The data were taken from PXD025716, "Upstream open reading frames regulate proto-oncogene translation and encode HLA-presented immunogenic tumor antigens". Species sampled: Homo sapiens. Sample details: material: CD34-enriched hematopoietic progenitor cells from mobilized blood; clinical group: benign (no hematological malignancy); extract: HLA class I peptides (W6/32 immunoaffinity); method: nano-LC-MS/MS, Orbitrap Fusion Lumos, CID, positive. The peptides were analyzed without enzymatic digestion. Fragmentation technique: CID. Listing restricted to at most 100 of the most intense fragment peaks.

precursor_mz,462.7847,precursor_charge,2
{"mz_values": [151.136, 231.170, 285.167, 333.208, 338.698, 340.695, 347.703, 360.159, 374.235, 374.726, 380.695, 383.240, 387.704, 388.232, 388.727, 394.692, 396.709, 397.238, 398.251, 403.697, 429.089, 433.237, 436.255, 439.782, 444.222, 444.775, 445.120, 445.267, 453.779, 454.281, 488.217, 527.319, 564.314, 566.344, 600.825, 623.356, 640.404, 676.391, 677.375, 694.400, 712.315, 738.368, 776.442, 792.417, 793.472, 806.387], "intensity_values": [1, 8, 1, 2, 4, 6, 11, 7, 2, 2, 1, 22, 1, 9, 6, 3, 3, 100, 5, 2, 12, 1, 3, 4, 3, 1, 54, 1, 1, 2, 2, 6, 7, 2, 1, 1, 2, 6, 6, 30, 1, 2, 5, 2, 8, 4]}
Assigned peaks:
| m/z | ion |
|---|---|
| 231.170 | y2 |
| 285.167 | b2 |
| 338.698 | b7-H2O²⁺ |
| 347.703 | b7²⁺ |
| 388.232 | b8-H2O²⁺ |
| 388.727 | b8-NH3²⁺ |
| 397.238 | b8²⁺ |
| 398.251 | b3 |
| 453.779 | p-H2O²⁺ |
| 527.319 | y6 |
| 566.344 | b5 |
| 640.404 | y7 |
| 676.391 | b7-H2O |
| 677.375 | b7-NH3 |
| 694.400 | b7 |
| 776.442 | b8-NH3 |
| 793.472 | b8 |
Proposed sequence: QRIPAGAVL (confidence 99%)
PTMs: none
Chemical formula: C41H73N13O11
Monoisotopic mass: 923.5553 Da
Error: -0.4 ppm
Bonds covered: 5 of 8
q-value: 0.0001
Protein: Thromboxane-A synthase (TBXAS1, P24557)
Taxon: Homo sapiens
Observed mass: 923.555 Da